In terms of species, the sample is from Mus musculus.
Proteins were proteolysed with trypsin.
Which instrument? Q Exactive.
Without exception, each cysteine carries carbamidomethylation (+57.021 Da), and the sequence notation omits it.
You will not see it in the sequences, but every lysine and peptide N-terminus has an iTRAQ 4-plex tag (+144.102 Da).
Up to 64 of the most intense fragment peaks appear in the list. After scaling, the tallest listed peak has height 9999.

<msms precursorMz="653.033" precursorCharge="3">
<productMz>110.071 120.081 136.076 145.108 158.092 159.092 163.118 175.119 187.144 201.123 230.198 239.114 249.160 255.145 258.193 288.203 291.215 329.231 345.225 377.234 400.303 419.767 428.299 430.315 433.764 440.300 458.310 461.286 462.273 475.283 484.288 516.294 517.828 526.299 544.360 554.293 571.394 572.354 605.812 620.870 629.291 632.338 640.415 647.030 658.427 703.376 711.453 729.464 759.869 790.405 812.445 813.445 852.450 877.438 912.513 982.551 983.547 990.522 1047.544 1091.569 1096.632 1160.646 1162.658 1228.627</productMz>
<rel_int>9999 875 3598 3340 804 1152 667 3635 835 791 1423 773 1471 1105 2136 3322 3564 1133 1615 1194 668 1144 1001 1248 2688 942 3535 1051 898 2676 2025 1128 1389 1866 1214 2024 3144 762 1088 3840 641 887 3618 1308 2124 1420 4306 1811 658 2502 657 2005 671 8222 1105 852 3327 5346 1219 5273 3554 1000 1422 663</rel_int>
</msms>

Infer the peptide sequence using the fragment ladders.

The 3+ precursor at m/z 653.033 corresponds to a neutral mass of 1956.077 Da.

y series, read from the C-terminus, starting from water plus a proton (19.018):
y1 175.119: +156.101 = R
y2 288.203: +113.084 = L/I
y ion 632.338: +344.135 = a stretch that the mass alone does not identify
y ion 703.376: +71.038 = A
y ion 790.405: +87.029 = S
y ion 877.438: +87.033 = S
y ion 990.522: +113.084 = L/I
y ion 1091.569: +101.047 = T
y ion 1228.627: +137.058 = H
MH+ minus the last y ion: 728.46 = a stretch that the mass alone does not identify

b series, N-terminal residue first, counted from a proton (1.007):
b1 258.193: +257.186 = L/I with the terminal +144.10
b2 345.225: +87.032 = S
b3 458.310: +113.085 = L/I
b4 571.394: +113.084 = L/I
b5 658.427: +87.033 = S
b6 729.464: +71.037 = A

Result: LSLLSAHTLSSA[344.135 Da]LR, incomplete where a mass is shown. Leu and Ile weigh the same, so both are written L.

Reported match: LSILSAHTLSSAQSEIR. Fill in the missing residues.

344.135 = QSE (calculated 344.133)
The whole peptide comes to 1956.076 Da, against 1956.077 measured.

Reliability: high, 99%
Identified fragments: immonium H at 110.071, tag ion at 145.108, y1-NH3 at 158.092, y1 at 175.119, int SI at 201.123, a1 at 230.198, int HT at 239.114, b1 at 258.193, y2 at 288.203, b2 at 345.225, a3 at 430.315, b7++ at 433.764, b3-H2O at 440.300, b3 at 458.310, b8-H2O++ at 475.283, b8++ at 484.288, b4 at 571.394, y11-H2O++ at 605.812, y5 at 632.338, b5-H2O at 640.415, precursor-H2O+++ at 647.030, b5 at 658.427, y6 at 703.376, b6-H2O at 711.453, b6 at 729.464, y7 at 790.405, y8 at 877.438, y9 at 990.522, y10 at 1091.569, y11 at 1228.627